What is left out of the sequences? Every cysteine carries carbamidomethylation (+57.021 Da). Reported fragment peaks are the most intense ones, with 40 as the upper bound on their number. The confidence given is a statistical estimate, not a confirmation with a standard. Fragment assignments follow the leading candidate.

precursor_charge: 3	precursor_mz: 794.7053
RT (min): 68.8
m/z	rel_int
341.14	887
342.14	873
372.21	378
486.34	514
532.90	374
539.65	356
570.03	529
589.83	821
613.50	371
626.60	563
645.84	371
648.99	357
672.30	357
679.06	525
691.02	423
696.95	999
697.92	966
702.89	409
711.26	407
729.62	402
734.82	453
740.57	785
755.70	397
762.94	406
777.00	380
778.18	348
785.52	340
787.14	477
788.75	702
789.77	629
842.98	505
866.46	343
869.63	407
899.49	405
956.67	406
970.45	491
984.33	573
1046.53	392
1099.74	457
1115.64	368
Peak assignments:
mz,ion
341.14,y3
740.57,y7
788.75,parent-H2O^3
984.33,b10
970.45,y9
869.63,y8
899.49,y19^2
Interpretation: AAAEELQEAAGAGDGATEN[Deamidated]GVQPPK
P(correct): 0.70
Not ruled out: AAAEELQEAAGAGDGATENGVQ[Deamidated]PPK (prob. 0.15); another sequence or form (prob. 0.15)
Source protein: Ribosome production factor 1 (RPF1, Q9H9Y2)
Organism: Homo sapiens
Observed mass: 2381.094 Da

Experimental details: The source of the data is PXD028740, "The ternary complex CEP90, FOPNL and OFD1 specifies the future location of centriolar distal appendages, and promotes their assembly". The sample analysed here came from Homo sapiens. Experimental condition: strain: HEK293 Flp-In T-REx; material: centrosome-nucleus complexes; extract: streptavidin pull-down (BioID). Proteolysis: trypsin. The fragmentation method was CID, and the measurements were made on Orbitrap Fusion. Fragments were measured at unit resolution, so match them within 0.5 m/z.